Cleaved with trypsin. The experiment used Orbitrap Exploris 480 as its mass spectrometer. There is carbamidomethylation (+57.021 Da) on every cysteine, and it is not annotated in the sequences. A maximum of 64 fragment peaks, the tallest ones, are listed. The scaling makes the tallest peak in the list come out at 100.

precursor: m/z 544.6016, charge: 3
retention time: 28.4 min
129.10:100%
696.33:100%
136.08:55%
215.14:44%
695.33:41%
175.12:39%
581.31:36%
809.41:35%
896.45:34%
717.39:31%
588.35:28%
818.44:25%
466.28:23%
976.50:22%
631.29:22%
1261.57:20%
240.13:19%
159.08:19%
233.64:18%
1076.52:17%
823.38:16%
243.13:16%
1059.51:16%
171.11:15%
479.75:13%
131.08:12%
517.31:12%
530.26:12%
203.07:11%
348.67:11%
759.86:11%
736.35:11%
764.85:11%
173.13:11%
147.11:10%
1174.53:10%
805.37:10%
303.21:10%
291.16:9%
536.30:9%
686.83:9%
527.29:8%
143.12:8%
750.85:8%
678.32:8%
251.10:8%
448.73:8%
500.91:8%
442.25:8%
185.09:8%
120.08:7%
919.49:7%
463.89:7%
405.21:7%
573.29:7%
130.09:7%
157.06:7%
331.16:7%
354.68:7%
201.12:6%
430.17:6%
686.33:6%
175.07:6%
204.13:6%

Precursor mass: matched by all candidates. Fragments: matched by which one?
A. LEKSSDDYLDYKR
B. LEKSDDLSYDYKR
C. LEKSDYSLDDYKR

LEKSDYSLDDYKR, candidate C.

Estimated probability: 99%
What each peak is: y1 at 175.12 | y2 at 303.21 | y3 at 466.28 | y3++ at 233.64 | y4 at 581.31 | y4++ at 291.16 | y5 at 696.33 | y5++ at 348.67 | y6 at 809.41 | y6++ at 405.21 | y7 at 896.45 | y7++ at 448.73 | y8 at 1059.51 | y8++ at 530.26 | y9 at 1174.53 | y10 at 1261.57 | y10++ at 631.29 | y11++ at 695.33 | y11+++ at 463.89 | y12++ at 759.86 | b2 at 243.13 | b5 at 573.29 | b6 at 736.35 | b7 at 823.38 | y5-H2O at 678.32 | y11-H2O++ at 686.33 | y11-NH3++ at 686.83 | y12-H2O++ at 750.85 | b7-H2O at 805.37 | a2 at 215.14 | int SL-CO at 173.13 | int SD-CO at 175.07 | int SL at 201.12 | int SD at 203.07 | int YS at 251.10 | int KSD at 331.16 | imm(Y) at 136.08